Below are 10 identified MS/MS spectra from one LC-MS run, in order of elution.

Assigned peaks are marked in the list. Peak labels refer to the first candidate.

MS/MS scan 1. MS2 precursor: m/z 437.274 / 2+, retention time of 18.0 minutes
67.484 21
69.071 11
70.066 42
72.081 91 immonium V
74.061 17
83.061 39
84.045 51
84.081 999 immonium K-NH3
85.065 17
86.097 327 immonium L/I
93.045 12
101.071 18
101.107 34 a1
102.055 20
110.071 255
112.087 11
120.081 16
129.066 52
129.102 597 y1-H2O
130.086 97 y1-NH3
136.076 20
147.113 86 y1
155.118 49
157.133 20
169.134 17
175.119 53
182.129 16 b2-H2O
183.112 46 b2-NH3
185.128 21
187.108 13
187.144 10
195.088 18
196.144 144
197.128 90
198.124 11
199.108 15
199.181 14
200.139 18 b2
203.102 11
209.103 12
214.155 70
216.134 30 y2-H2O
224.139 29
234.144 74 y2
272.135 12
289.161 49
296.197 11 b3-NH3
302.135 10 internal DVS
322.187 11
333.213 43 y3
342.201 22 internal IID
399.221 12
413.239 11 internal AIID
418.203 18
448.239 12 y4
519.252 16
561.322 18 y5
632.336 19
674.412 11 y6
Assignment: KAIIDVSK
Assignment confidence: 0.99
Formula: C39H72N10O12; Monoisotopic mass: 872.5331 Da; Matched intensity: 66%; Cleavages seen: 6 of 7; Species: Priestia megaterium

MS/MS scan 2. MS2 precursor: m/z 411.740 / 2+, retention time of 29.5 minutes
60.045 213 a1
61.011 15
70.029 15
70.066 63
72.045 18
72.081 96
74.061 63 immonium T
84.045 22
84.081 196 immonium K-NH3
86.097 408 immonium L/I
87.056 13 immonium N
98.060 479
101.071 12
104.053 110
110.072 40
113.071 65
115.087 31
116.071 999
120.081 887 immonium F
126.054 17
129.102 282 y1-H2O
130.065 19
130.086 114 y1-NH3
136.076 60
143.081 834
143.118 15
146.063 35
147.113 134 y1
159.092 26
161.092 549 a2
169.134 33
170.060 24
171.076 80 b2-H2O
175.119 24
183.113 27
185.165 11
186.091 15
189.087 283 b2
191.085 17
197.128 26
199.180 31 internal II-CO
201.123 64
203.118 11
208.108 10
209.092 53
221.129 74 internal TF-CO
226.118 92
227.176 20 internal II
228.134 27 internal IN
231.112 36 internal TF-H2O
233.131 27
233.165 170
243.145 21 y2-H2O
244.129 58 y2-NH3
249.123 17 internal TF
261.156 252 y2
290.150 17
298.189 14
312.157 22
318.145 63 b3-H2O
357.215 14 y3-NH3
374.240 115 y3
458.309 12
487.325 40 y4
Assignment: STFIINK
Assignment confidence: 0.98
Formula: C38H63N9O11; Monoisotopic mass: 821.4647 Da; Matched intensity: 52%; Cleavages seen: 5 of 6; Species: Priestia megaterium

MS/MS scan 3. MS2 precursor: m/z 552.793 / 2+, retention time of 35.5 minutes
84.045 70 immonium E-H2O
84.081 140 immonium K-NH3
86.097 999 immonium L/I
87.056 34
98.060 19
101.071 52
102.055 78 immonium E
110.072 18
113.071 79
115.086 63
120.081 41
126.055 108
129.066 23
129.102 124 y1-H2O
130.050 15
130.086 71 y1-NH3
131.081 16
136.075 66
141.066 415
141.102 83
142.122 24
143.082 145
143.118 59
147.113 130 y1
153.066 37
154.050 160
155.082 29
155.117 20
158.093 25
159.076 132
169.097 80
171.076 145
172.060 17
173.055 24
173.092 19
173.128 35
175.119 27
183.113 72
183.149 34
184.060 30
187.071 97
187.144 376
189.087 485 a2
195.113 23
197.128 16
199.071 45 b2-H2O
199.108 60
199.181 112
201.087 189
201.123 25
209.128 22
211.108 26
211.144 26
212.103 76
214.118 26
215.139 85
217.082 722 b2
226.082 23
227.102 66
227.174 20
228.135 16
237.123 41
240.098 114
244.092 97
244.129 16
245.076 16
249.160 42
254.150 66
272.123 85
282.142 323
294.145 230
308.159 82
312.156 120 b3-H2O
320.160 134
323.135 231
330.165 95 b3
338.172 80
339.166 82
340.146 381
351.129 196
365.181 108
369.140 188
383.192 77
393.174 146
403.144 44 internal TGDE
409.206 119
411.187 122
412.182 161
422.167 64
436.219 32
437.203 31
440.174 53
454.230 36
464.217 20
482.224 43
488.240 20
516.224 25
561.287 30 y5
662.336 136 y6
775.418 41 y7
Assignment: SEIITGDEIK
Assignment confidence: 0.99
Formula: C47H81N11O19; Monoisotopic mass: 1103.5710 Da; Matched intensity: 33%; Cleavages seen: 5 of 9; Species: Priestia megaterium

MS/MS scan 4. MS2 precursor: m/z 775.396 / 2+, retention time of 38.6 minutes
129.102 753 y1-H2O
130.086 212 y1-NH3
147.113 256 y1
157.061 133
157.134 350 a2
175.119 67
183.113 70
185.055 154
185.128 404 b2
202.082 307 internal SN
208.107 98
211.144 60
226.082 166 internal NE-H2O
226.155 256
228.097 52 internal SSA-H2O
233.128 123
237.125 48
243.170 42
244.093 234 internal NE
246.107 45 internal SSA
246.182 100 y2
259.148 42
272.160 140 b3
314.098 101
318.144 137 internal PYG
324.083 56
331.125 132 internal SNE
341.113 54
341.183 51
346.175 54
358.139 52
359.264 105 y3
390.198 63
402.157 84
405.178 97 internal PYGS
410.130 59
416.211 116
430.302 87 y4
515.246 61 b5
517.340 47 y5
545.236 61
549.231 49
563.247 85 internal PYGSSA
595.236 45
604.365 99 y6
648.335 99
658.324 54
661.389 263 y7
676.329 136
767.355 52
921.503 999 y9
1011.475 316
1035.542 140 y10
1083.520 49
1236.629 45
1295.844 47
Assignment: LASNENPYGSSALVK
Assignment confidence: 0.99
Formula: C67H108N18O24; Monoisotopic mass: 1548.7784 Da; Matched intensity: 66%; Cleavages seen: 11 of 14; Species: Priestia megaterium

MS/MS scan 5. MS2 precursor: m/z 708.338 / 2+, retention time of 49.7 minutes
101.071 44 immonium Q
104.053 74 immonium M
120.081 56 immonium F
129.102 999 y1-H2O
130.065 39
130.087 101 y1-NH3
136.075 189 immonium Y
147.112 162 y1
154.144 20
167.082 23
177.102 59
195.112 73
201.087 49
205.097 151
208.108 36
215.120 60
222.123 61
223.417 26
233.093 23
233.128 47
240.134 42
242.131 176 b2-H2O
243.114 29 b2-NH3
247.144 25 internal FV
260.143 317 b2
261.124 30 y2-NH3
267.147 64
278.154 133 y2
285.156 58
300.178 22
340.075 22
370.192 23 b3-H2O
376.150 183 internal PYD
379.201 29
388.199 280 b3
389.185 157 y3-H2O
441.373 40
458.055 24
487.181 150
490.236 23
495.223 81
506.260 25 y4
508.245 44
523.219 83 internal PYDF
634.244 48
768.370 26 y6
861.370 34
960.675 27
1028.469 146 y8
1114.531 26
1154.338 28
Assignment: MKQPYDFVEMK
Assignment confidence: 0.99
Formula: C64H98N14O18S2; Monoisotopic mass: 1414.6625 Da; Matched intensity: 69%; Cleavages seen: 6 of 10; Species: Priestia megaterium

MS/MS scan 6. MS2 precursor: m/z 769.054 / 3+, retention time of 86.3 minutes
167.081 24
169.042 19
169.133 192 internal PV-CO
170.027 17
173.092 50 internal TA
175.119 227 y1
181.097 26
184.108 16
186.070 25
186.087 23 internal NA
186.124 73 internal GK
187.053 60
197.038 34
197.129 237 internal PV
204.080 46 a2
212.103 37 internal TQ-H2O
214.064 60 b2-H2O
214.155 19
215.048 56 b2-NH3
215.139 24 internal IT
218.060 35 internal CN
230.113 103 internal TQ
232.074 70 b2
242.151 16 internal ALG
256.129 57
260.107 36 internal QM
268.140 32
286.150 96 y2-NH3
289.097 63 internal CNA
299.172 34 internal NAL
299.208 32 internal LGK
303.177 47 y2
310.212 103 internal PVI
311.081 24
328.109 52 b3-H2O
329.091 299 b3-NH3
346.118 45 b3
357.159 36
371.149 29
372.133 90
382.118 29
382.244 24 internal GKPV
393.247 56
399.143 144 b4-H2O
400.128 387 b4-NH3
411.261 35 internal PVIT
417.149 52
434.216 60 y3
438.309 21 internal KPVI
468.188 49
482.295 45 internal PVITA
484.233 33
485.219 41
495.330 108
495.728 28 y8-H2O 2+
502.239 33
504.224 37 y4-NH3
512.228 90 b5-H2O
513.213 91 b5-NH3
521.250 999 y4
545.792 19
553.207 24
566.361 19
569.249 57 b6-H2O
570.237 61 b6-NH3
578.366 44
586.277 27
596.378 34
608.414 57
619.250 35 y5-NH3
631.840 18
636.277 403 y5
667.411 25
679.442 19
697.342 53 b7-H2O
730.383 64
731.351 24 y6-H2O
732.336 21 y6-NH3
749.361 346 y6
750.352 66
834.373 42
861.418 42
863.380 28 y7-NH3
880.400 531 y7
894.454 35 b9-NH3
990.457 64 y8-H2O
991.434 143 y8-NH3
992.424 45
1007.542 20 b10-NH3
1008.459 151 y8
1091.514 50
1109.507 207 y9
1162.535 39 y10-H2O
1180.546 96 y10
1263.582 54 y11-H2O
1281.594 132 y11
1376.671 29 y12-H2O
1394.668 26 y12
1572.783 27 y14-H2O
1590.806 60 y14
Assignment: QCNALGKPVITATQMLDSMQR
Assignment confidence: 0.99
Formula: C95H165N29O31S3; Monoisotopic mass: 2304.1388 Da; Matched intensity: 82%; Cleavages seen: 15 of 20; Species: Priestia megaterium

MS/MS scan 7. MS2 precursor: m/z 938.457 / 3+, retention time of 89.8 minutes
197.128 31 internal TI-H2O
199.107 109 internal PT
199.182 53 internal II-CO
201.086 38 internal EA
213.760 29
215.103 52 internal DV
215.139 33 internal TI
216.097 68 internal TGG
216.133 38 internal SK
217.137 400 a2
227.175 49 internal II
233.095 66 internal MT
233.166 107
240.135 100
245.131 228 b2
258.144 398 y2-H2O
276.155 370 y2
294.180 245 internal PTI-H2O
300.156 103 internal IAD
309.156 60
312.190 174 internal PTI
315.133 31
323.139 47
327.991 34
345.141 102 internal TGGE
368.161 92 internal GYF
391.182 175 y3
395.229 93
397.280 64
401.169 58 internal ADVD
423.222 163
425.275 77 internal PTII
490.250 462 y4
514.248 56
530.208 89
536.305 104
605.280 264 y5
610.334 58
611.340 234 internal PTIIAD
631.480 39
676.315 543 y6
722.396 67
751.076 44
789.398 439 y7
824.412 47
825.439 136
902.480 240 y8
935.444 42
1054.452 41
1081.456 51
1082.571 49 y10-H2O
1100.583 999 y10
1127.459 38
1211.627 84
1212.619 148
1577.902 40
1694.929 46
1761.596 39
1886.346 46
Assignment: LMTGGEADDSKGYFIQPTIIADVDEK
Assignment confidence: 0.90
Formula: C123H193N29O44S; Monoisotopic mass: 2812.3477 Da; Matched intensity: 76%; Cleavages seen: 9 of 25

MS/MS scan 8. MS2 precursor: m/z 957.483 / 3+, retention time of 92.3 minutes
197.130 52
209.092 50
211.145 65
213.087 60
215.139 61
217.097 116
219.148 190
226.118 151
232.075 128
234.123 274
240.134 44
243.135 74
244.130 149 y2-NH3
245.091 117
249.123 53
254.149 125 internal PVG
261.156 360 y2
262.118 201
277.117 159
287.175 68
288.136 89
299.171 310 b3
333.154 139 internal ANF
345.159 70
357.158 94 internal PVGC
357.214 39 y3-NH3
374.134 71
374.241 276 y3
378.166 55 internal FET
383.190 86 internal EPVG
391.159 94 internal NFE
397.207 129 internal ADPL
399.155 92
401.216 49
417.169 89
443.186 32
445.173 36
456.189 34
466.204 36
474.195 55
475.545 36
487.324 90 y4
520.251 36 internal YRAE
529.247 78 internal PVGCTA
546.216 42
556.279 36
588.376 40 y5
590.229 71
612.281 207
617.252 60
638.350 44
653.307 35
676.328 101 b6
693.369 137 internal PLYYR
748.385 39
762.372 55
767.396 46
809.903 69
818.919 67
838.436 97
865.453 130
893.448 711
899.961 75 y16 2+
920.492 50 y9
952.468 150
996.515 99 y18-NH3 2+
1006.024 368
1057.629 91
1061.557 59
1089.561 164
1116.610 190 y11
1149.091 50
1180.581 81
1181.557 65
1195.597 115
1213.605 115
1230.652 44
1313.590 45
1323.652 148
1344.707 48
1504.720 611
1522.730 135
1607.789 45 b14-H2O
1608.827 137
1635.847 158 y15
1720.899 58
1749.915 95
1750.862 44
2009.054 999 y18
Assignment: IANFETADPLYYRAEPVGCTATILNK
Assignment confidence: 0.90
Formula: C129H200N32O40S; Monoisotopic mass: 2869.4320 Da; Matched intensity: 36%; Cleavages seen: 11 of 25; Species: Priestia megaterium

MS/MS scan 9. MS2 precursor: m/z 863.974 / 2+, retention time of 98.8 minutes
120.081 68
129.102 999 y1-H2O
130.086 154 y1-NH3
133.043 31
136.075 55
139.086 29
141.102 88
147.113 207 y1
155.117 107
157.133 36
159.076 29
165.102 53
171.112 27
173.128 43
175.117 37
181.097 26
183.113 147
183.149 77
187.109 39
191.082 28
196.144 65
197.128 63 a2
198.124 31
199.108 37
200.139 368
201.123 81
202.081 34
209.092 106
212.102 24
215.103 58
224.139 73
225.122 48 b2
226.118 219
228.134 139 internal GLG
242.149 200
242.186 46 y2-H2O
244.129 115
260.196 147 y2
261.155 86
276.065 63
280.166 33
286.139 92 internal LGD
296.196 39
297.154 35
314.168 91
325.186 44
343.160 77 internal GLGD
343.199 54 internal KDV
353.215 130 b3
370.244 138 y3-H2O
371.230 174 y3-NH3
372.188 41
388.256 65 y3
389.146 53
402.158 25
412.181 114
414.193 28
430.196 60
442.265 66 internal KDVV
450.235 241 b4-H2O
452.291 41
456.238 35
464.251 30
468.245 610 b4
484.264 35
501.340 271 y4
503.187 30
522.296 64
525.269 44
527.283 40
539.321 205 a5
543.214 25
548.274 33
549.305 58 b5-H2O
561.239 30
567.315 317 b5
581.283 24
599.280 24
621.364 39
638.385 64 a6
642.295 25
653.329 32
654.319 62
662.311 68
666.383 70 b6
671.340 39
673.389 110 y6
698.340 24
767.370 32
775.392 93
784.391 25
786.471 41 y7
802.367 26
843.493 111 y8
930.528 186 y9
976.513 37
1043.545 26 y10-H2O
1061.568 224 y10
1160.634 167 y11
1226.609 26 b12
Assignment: (-17.03)-QLKDVVMSGLGDIQIK
Assignment confidence: 0.99
Formula: C76H131N19O24S; Monoisotopic mass: 1725.9335 Da; Matched intensity: 57%; Cleavages seen: 13 of 15; Species: Priestia megaterium

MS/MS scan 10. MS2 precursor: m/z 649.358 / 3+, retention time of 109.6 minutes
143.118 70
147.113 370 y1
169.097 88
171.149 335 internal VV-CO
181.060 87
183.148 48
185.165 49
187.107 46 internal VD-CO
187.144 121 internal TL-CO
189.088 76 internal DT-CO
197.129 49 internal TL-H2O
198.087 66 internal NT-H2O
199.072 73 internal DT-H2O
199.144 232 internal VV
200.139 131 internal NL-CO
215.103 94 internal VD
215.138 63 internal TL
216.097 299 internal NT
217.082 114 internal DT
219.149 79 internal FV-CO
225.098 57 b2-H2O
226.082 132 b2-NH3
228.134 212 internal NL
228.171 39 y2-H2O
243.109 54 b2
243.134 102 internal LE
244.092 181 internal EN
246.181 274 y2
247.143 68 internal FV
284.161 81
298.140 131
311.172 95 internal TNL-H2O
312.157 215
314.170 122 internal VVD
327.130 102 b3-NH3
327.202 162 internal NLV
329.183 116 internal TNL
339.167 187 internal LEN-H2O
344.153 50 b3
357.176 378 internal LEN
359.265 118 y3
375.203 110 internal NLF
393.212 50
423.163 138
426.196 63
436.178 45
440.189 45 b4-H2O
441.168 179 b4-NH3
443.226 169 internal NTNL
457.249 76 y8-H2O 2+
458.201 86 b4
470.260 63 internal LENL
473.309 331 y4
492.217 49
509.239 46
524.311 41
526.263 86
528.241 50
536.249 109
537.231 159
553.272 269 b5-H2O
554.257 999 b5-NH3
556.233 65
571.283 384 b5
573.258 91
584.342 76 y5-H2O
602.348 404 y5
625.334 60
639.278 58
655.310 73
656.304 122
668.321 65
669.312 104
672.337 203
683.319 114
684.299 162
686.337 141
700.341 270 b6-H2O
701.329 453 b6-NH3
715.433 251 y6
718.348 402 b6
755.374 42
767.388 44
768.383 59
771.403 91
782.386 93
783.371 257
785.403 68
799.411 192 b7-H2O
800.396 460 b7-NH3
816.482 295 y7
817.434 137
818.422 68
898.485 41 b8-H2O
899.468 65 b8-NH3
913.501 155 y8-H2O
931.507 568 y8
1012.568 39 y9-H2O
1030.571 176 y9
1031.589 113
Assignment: QNTNLFVVVDTLENLVK
Assignment confidence: 0.99
Formula: C87H144N22O28; Monoisotopic mass: 1945.0520 Da; Matched intensity: 74%; Cleavages seen: 14 of 16; Species: Priestia megaterium

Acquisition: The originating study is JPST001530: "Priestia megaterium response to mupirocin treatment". organism=Priestia megaterium NBRC 15308 = ATCC 14581. The sample: strain: NBRC 15308 (ATCC 14581). The digesting enzyme was trypsin. The measurements were made on Q Exactive.